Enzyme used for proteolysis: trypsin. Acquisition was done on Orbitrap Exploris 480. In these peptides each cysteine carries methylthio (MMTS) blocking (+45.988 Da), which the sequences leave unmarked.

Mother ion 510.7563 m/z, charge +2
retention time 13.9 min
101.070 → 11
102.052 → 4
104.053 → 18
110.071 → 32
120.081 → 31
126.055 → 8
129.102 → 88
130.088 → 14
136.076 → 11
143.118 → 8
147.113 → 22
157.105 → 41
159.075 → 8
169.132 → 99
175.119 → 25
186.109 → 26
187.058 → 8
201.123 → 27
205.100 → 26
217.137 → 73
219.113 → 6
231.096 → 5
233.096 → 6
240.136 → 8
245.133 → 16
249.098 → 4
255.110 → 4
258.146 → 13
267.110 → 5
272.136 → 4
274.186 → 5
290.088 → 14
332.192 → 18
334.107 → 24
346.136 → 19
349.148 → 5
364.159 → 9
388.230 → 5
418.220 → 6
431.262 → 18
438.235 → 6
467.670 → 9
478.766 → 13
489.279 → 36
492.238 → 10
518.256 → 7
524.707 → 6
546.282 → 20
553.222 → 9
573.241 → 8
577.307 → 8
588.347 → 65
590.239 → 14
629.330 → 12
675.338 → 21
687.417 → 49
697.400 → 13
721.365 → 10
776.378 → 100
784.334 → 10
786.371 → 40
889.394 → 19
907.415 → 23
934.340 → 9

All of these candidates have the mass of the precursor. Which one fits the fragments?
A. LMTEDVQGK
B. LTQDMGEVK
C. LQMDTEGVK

Answer: A
Number of matched b and y ions: 9 for A, 2 for B and 2 for C.

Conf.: 0.98
Annotation: 101.070 [imm(Q)]; 104.053 [imm(M)]; 129.102 [y1-H2O]; 130.088 [y1-NH3]; 147.113 [y1]; 217.137 [a2]; 245.133 [b2]; 332.192 [y3]; 431.262 [y4]; 546.282 [y5]; 590.239 [b5]; 675.338 [y6]; 776.378 [y7]; 889.394 [y8-H2O]; 907.415 [y8]